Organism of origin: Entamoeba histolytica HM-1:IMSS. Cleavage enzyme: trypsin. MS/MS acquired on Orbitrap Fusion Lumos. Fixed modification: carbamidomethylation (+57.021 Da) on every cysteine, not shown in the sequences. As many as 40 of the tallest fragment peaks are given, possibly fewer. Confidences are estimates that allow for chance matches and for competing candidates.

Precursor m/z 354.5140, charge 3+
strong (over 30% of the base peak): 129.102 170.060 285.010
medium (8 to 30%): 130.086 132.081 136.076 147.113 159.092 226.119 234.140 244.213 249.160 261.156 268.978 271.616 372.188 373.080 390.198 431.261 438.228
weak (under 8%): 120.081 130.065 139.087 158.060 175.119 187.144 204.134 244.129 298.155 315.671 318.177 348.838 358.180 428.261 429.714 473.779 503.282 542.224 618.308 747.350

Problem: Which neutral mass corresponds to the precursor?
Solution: First m/z − 1.00728, then × 3: 1060.520 Da.

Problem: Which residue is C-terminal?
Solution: K, lysine.

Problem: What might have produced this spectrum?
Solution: WKEDLENK (0.99)

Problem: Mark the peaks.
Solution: 129.102: y1-H2O | 130.086: y1-NH3 | 147.113: y1 | 159.092: imm. W | 244.129: y2-NH3 | 261.156: y2 | 271.616: b4-NH3²⁺ | 298.155: b2-NH3 | 348.838: parent-NH3³⁺ | 372.188: y3-H2O | 390.198: y3 | 429.714: y7-NH3²⁺ | 438.228: y7²⁺ | 503.282: y4 | 542.224: b4-NH3 | 618.308: y5 | 747.350: y6

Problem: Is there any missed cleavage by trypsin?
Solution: Yes: after K2 (1 in all).

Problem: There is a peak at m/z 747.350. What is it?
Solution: The m/z 747.350 peak is y6, meaning the last 6 residues (EDLENK), charge 1+.

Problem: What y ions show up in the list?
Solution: y1, y2, y3, y4, y5, y6 and y7.